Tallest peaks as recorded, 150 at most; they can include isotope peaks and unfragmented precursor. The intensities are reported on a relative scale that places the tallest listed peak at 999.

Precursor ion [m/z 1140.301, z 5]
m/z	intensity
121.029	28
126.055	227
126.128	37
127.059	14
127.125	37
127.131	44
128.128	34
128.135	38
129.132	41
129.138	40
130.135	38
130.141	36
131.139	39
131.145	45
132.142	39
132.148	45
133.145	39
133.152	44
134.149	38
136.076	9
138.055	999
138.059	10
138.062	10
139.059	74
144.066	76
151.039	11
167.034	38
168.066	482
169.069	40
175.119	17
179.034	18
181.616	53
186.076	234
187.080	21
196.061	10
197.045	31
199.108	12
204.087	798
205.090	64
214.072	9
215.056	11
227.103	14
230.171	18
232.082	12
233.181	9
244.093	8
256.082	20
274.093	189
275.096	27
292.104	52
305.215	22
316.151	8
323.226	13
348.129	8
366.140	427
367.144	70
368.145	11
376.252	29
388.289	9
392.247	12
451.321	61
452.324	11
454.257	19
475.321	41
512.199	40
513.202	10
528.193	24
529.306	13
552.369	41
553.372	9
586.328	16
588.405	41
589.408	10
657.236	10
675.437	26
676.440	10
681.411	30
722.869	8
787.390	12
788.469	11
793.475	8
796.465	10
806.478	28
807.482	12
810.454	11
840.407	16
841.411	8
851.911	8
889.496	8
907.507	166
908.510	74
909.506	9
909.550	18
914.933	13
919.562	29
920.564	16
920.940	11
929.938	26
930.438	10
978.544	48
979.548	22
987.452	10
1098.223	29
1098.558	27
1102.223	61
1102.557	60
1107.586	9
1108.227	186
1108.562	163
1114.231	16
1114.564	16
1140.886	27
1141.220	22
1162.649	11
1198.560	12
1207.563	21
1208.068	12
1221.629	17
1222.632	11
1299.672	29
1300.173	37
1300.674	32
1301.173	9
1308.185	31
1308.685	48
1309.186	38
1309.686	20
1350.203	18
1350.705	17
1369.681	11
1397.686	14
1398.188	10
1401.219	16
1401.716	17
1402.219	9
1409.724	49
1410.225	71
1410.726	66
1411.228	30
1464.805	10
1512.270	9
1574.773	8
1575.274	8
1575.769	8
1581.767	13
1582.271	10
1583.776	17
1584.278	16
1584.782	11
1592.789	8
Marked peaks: 451.321 is y1 +K[TMTpro], 552.369 is y2 +T, 681.411 is y3 +E, 810.454 is y4 +E, 907.507 is y5 +P, 454.257 is y5^2, 978.544 is y6 +A, 1221.629 is y8 +NE, 376.252 is b1 +[TMTpro]-A, 475.321 is b2 +V, 588.405 is b3 +I, 675.437 is b4 +S, 806.478 is b5 +M, 919.562 is b6 +L, 1162.649 is b8 +NE, 788.469 is b5-18, 138.055 is ox HexNAc fragment, 144.066 is ox HexNAc fragment, 168.066 is ox HexNAc-2H2O, 186.076 is ox HexNAc-H2O, 204.087 is ox HexNAc, 274.093 is ox NeuAc-H2O, 292.104 is ox NeuAc, 366.140 is ox HexHexNAc, 512.199 is ox HexHexNAcFuc, 528.193 is ox Hex2HexNAc, 1308.185 is Y0^2, 1409.724 is Y1^2, 199.108 is PE-28 internal, 227.103 is PE internal, 244.093 is NE internal, 305.215 is tag ion, 126.128 is reporter ion, 127.125 is reporter ion, 127.131 is reporter ion, 128.128 is reporter ion, 128.135 is reporter ion, 129.132 is reporter ion, 129.138 is reporter ion, 130.135 is reporter ion, 130.141 is reporter ion, 131.139 is reporter ion, 131.145 is reporter ion, 132.142 is reporter ion, 132.148 is reporter ion, 133.145 is reporter ion, 133.152 is reporter ion, 134.149 is reporter ion, 139.059 is ox HexNAc fragment M+1, 169.069 is ox HexNAc-2H2O M+1, 187.080 is ox HexNAc-H2O M+1, 205.090 is ox HexNAc M+1, 275.096 is ox NeuAc-H2O M+1, 367.144 is ox HexHexNAc M+1, 368.145 is ox HexHexNAc M+2, 452.324 is y1 M+1, 513.202 is ox HexHexNAcFuc M+1, 553.372 is y2 M+1, 589.408 is b3 M+1, 676.440 is b4 M+1, 807.482 is b5 M+1, 908.510 is y5 M+1, 909.506 is y5 M+2, 920.564 is b6 M+1, 979.548 is y6 M+1, 1222.632 is y8 M+1, 1308.685 is Y0^2 M+1, 1309.186 is Y0^2 M+2, 1309.686 is Y0^2 M+3, 1410.225 is Y1^2 M+1, 1410.726 is Y1^2 M+2, 1411.228 is Y1^2 M+3
Interpretation: [TMTpro]-AVISMLN[Glycan:HexNAc6Hex7Fuc1NeuAc2]ETMNEAPEETK[TMTpro] selected as M+1 90%
Formula: C217[13C]14H381N31[15N]4O123S2
Theoretical neutral mass: 5695.4427 Da
Cleavages seen: 14 of 17
Taxon: Mus musculus
Neutral mass: 5696.469 Da (M+1 peak)
Order taken from the database: N7-E8, T9-M10, N11-E12

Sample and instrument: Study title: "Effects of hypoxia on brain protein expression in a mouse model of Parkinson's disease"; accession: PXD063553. The origin of the sample is Mus musculus. Digestion of the proteins employed trypsin. Peptides were fragmented with HCD.